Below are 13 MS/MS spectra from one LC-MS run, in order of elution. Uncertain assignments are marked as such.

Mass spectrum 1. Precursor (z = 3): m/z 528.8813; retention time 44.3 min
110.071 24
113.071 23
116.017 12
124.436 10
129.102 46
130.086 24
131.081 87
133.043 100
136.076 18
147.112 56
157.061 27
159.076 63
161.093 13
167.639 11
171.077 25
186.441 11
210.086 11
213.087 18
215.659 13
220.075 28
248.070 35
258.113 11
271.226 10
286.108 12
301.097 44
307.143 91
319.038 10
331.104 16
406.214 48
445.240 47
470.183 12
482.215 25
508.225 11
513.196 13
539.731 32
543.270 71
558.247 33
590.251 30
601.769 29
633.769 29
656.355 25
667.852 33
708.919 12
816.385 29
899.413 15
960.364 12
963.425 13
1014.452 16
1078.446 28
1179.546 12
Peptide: ASC(cam)STDM(ox)C(cam)IHVC(cam)K
Estimated confidence: very strong
Matched peaks: 110.071 imm. H, 129.102 y1-18, 130.086 y1-17, 131.081 a2, 133.043 imm. C(cam), 147.112 y1, 159.076 b2, 220.075 internal SC(cam)-28, 248.070 internal SC(cam), 301.097 b3-18, 307.143 y2, 406.214 y3, 482.215 y7^2, 539.731 y8^2, 543.270 y4, 590.251 y9^2, 601.769 y10-64^2, 633.769 y10^2, 656.355 y5, 816.385 y6, 963.425 y7, 1014.452 y8-64, 1078.446 y8

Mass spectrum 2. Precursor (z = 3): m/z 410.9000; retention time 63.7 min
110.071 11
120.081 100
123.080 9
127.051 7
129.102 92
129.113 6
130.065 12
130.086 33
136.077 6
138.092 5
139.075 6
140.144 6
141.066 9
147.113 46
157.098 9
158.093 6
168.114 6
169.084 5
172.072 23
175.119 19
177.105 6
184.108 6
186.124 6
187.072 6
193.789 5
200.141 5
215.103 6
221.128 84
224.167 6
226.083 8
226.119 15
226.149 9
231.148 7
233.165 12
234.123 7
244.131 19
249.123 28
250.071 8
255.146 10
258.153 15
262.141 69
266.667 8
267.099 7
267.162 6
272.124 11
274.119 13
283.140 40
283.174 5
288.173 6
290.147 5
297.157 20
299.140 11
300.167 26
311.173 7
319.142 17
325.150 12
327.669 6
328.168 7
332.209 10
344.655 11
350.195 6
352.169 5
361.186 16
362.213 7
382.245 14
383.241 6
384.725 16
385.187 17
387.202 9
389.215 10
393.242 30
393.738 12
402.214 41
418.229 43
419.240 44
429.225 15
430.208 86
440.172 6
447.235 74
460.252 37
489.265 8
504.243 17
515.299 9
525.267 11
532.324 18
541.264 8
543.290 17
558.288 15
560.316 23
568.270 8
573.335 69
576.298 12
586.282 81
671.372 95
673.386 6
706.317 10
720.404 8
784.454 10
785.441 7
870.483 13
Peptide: KGNFILS(-h2o)AGVDK
Estimated confidence: strong
Matched peaks: 120.081 imm. F, 129.102 y1-18, 130.086 y1-17, 147.113 y1, 168.114 b2-18, 186.124 b2, 244.131 y2-18, 262.141 y2, 272.124 internal GVD, 283.140 b3-17, 297.157 internal S(-h2o)AGV, 300.167 b3, 311.173 internal LS(-h2o)AG, 319.142 internal GNF, 418.229 y4, 419.240 a4, 429.225 b4-18, 430.208 b4-17, 447.235 b4, 489.265 y5, 532.324 a5, 541.264 y6-17, 543.290 b5-17, 558.288 y6, 560.316 b5, 671.372 y7, 784.454 y8, 870.483 b9

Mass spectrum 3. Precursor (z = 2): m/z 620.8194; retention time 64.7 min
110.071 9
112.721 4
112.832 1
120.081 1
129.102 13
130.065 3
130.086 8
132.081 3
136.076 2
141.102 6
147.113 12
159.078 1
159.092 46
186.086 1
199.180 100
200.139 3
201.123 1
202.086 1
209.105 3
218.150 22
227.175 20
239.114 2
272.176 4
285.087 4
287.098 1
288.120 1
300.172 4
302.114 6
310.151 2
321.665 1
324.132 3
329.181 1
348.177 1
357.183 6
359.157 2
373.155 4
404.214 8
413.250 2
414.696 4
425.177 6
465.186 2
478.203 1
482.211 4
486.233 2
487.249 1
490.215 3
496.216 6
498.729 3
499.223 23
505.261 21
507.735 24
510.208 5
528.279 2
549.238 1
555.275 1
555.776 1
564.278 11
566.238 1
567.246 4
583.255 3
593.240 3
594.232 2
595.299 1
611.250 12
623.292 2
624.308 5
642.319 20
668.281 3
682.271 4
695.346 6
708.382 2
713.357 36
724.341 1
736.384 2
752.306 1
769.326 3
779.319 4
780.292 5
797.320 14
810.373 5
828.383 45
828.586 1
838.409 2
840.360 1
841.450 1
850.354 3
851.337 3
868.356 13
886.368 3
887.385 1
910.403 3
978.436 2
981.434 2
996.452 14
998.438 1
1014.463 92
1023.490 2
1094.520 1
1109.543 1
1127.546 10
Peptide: IIWDAHTGEAK
Estimated confidence: very strong
Matched peaks: 110.071 imm. H, 129.102 y1-18, 130.086 y1-17, 147.113 y1, 159.078 internal TG, 159.092 imm. W, 199.180 a2, 200.139 y2-18, 201.123 y2-17, 209.105 internal AH, 218.150 y2, 227.175 b2, 239.114 internal HT, 272.176 internal IW-28, 288.120 internal TGE, 300.172 internal IW, 302.114 internal WD, 310.151 internal AHT, 321.665 y6^2, 324.132 internal DAH, 329.181 y3-18, 348.177 y7-18^2, 357.183 y7^2, 359.157 internal TGEA, 404.214 y4, 413.250 b3, 414.696 y8^2, 425.177 internal DAHT, 486.233 internal IWDA, 487.249 y5-18, 498.729 y9-18^2, 499.223 y9-17^2, 505.261 y5, 507.735 y9^2, 510.208 internal WDAH, 528.279 b4, 555.275 y10-18^2, 555.776 y10-18^2 M+1, 564.278 y10^2, 624.308 y6-18, 642.319 y6, 695.346 y7-18, 708.382 a6, 713.357 y7, 736.384 b6, 810.373 y8-18, 828.383 y8, 996.452 y9-18, 1014.463 y9, 1023.490 b9, 1094.520 b10, 1109.543 y10-18, 1127.546 y10

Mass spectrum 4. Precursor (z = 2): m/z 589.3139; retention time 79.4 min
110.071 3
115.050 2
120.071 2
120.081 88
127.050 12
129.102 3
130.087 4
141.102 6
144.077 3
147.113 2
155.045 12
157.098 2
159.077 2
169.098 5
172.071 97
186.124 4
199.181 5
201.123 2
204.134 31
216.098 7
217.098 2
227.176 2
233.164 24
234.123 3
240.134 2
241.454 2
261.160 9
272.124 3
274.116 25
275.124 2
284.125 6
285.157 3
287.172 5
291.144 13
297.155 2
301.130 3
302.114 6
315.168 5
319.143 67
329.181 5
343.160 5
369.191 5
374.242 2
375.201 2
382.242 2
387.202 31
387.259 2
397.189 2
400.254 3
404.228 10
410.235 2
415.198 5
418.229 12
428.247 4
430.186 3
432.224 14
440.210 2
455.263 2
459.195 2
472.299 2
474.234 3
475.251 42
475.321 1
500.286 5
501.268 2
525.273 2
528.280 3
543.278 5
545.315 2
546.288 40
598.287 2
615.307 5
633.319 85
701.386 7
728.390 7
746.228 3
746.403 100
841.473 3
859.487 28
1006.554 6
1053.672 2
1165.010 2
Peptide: GNFILSAGVD(cam)K
Estimated confidence: weak
Next best: GNFILSAGVDK(cam) [very weak]
The site of the modification is ambiguous.
Matched peaks for the first candidate: 120.081 imm. F, 129.102 y1-18, 130.087 y1-17, 144.077 a2, 147.113 y1, 155.045 b2-17, 157.098 internal GV, 159.077 internal SA, 172.071 b2, 199.181 internal IL-28, 201.123 internal LS, 216.098 internal SAG, 227.176 internal IL, 233.164 internal FI-28, 261.160 internal FI, 272.124 internal VD(cam), 291.144 a3, 301.130 b3-18, 302.114 b3-17, 315.168 internal SAGV, 319.143 b3, 329.181 internal LSAG, 374.242 internal FIL, 375.201 internal NFI, 404.228 a4, 415.198 b4-17, 418.229 y3, 432.224 b4, 475.251 y4, 528.280 b5-17, 546.288 y5, 615.307 b6-17, 633.319 y6, 728.390 y7-18, 746.403 y7, 859.487 y8, 1006.554 y9

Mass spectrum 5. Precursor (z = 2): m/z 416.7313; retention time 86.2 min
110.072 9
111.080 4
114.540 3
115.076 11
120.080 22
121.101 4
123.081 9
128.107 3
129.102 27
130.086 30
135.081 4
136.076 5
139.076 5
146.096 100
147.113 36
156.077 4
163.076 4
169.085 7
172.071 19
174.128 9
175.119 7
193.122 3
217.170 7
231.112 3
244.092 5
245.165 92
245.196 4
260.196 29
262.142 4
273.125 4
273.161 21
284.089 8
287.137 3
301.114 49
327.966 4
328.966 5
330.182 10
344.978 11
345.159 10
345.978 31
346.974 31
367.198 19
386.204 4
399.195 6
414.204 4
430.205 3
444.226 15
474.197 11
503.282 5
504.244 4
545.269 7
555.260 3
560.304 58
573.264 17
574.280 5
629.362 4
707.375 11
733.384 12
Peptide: (+26)-VFGNEIK
Estimated confidence: strong
Matched peaks: 120.080 imm. F, 129.102 y1-18, 130.086 y1-17, 147.113 y1, 172.071 internal GN, 244.092 internal NE, 245.165 a2, 260.196 y2, 273.161 b2, 301.114 internal GNE, 330.182 b3, 444.226 b4, 503.282 y4, 545.269 a5, 555.260 b5-18, 560.304 y5, 573.264 b5, 707.375 y6

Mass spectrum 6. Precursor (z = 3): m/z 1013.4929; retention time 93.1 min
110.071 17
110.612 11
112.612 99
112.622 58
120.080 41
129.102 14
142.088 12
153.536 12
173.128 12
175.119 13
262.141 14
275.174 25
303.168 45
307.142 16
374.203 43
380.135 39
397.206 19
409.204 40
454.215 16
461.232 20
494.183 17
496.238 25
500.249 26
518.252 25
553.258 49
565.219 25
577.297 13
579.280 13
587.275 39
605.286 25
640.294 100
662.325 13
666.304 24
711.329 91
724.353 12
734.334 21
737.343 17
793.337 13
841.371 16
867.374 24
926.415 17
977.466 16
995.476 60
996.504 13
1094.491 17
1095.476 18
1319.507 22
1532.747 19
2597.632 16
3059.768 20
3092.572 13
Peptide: (+26)-YLASGSFDKC(cam)VHIWNTQSGSLVHSYR
Estimated confidence: weak
Matched peaks: 110.071 imm. H, 120.080 imm. F, 175.119 y1, 275.174 a2, 303.168 b2, 374.203 b3, 461.232 b4, 500.249 b5-18, 518.252 b5, 587.275 b6-18, 605.286 b6, 666.304 y12-17^2, 734.334 b7-18, 867.374 b8, 977.466 b9-18, 995.476 b9

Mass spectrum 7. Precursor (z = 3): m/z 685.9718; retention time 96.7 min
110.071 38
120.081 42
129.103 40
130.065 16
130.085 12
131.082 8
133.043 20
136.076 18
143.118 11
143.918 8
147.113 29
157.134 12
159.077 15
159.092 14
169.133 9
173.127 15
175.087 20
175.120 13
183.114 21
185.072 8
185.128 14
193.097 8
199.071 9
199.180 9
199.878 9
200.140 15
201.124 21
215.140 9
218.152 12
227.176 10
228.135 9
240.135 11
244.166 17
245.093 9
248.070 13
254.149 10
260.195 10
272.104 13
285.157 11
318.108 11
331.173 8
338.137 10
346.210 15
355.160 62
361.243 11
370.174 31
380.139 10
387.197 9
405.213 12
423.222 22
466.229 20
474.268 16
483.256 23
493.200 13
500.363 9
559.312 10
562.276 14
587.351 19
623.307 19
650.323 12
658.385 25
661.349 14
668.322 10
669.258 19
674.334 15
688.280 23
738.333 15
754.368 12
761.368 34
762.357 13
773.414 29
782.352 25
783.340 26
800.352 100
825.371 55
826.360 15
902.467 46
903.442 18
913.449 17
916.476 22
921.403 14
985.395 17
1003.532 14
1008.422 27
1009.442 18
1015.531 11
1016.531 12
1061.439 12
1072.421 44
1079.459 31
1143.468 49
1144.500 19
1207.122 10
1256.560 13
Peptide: W(ox)DPTGNLLASC(cam)SDDM(ox)TLK
Estimated confidence: moderate
Matched peaks: 129.103 y1-18, 130.085 y1-17, 133.043 imm. C(cam), 147.113 y1, 159.092 imm. W, 175.087 a1, 260.195 y2, 285.157 internal GNL, 318.108 b2, 361.243 y3, 370.174 internal PTGN, 483.256 internal PTGNL, 493.200 y8^2, 559.312 y5-64, 623.307 y5, 669.258 b6-18, 674.334 y6-64, 738.333 y6, 761.368 y7-64, 782.352 b7-18, 783.340 b7-17, 800.352 b7, 825.371 y7, 913.449 b8, 921.403 y8-64, 985.395 y8, 1008.422 y9-64, 1072.421 y9, 1079.459 y10-64, 1143.468 y10, 1256.560 y11

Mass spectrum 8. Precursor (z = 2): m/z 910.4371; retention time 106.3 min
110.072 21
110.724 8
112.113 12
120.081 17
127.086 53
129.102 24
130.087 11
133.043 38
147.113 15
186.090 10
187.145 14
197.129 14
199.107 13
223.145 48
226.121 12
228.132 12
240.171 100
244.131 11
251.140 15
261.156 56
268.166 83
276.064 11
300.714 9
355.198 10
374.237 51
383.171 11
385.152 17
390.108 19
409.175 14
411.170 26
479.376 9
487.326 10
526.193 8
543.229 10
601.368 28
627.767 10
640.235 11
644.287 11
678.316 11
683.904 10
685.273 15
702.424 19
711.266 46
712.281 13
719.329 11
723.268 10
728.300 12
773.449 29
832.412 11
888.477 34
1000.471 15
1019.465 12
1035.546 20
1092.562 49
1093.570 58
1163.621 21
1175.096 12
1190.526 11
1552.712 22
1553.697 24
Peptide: unknown

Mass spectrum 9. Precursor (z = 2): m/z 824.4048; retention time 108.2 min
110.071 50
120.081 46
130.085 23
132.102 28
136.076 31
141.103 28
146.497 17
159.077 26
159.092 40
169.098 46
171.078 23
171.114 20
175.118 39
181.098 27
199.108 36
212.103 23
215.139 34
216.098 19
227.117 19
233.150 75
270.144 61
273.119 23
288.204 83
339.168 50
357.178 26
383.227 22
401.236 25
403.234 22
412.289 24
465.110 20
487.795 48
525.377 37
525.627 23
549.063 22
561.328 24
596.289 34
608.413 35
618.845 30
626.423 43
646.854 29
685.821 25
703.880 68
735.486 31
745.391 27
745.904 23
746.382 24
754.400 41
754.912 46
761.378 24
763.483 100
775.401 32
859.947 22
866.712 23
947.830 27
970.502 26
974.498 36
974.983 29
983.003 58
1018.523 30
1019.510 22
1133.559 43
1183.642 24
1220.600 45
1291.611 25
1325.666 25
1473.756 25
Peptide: (ac)-VGASASDGSVC(cam)VLDLR
Estimated confidence: strong
Matched peaks: 171.114 a2, 175.118 y1, 181.098 b2-18, 199.108 b2, 216.098 internal GAS, 270.144 b3, 288.204 y2, 339.168 b4-18, 357.178 b4, 403.234 y3, 775.401 y6, 1018.523 y9, 1133.559 y10, 1220.600 y11, 1291.611 y12

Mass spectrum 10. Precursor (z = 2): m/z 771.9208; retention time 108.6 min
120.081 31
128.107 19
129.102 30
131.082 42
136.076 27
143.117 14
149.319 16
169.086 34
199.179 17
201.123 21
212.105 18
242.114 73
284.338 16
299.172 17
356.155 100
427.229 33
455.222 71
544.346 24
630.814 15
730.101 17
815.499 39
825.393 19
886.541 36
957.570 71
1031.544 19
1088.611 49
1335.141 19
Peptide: (+26)-SQNVMAAASIANIVK
Estimated confidence: strong
Matched peaks: 129.102 y1-18, 201.123 internal SI, 242.114 b2, 299.172 internal IAN, 356.155 b3, 427.229 a4, 455.222 b4, 544.346 y5, 815.499 y8, 886.541 y9, 957.570 y10, 1088.611 y11

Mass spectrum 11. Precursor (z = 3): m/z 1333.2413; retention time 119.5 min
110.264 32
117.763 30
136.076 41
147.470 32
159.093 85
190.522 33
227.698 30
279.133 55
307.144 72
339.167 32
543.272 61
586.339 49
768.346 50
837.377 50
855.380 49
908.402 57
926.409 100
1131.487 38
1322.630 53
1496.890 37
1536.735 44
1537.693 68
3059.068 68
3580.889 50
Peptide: Q(-nh3)QFPFHSAPALDVDWQSNNTFASC(cam)STDM(ox)C(cam)IHVC(cam)K
Estimated confidence: very weak
Next best: QQ(-nh3)FPFHSAPALDVDWQSNNTFASC(cam)STDM(ox)C(cam)IHVC(cam)K [very weak]
The site of the modification is ambiguous.
Matched peaks for the first candidate: 159.093 imm. W, 307.144 y2, 543.272 y4, 768.346 b6, 837.377 b7-18, 855.380 b7, 908.402 b8-18, 926.409 b8, 1322.630 b12

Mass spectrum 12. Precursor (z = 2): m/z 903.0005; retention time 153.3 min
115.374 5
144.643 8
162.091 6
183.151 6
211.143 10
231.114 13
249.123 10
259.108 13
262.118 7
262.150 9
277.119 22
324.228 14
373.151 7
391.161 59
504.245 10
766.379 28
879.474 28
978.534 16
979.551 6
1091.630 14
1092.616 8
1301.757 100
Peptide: (ac)-SFNIPLLVLGGGGYTVR
Estimated confidence: very weak
Matched peaks: 183.151 internal IP-28, 211.143 internal IP, 249.123 a2, 259.108 b2-18, 262.118 internal FN, 277.119 b2, 324.228 internal IPL, 373.151 b3-18, 391.161 b3, 504.245 b4, 766.379 y8, 879.474 y9, 978.534 y10, 1091.630 y11, 1301.757 y13

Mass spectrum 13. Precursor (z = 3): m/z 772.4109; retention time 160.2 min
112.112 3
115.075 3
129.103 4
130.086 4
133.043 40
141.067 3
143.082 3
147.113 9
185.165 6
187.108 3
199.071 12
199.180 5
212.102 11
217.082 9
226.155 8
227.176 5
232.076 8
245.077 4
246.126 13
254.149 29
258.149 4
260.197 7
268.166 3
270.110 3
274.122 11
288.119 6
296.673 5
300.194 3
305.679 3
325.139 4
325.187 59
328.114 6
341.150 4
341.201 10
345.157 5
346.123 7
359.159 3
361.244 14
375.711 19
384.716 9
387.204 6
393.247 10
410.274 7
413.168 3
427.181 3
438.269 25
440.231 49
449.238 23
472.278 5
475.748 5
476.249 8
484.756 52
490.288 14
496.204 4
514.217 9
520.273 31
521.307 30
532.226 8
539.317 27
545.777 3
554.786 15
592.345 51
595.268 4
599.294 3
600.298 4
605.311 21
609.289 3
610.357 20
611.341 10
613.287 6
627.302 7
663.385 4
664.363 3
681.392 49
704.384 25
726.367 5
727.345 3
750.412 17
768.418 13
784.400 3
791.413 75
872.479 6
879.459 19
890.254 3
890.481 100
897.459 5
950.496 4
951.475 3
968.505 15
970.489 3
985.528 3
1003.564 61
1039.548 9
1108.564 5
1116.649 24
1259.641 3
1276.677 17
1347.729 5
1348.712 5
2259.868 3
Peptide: (+26)-INALTAASEAAC(cam)LIVSVDETIK
Estimated confidence: strong
Matched peaks: 112.112 a1, 129.103 y1-18, 130.086 y1-17, 133.043 imm. C(cam), 143.082 internal AA, 147.113 y1, 187.108 internal VS, 199.071 internal SE-18, 199.180 internal LI-28, 217.082 internal SE, 226.155 a2, 227.176 internal LI, 232.076 internal AC(cam), 245.077 internal DE, 246.126 internal C(cam)L-28, 254.149 b2, 260.197 y2, 270.110 internal ASE-18, 274.122 internal C(cam)L, 288.119 internal ASE, 300.194 internal IVS, 325.187 b3, 328.114 internal DET-18, 345.157 internal AC(cam)L, 346.123 internal DET, 359.159 internal AASE, 361.244 y3, 387.204 y7-18^2, 410.274 a4, 438.269 b4, 472.278 y4-18, 490.288 y4, 521.307 b5-18, 539.317 b5, 592.345 b6-18, 605.311 y5, 610.357 b6, 663.385 b7-18, 664.363 b7-17, 681.392 b7, 704.384 y6, 750.412 b8-18, 768.418 b8, 791.413 y7, 872.479 y8-18, 879.459 b9-18, 890.481 y8, 897.459 b9, 950.496 b10-18, 951.475 b10-17, 968.505 b10, 1003.564 y9, 1039.548 b11, 1116.649 y10, 1259.641 y11-17, 1276.677 y11, 1347.729 y12

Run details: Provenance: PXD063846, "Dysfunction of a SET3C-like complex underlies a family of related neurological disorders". Organism of origin: Mus musculus. Digestion protease: trypsin. Fragmentation was carried out by HCD.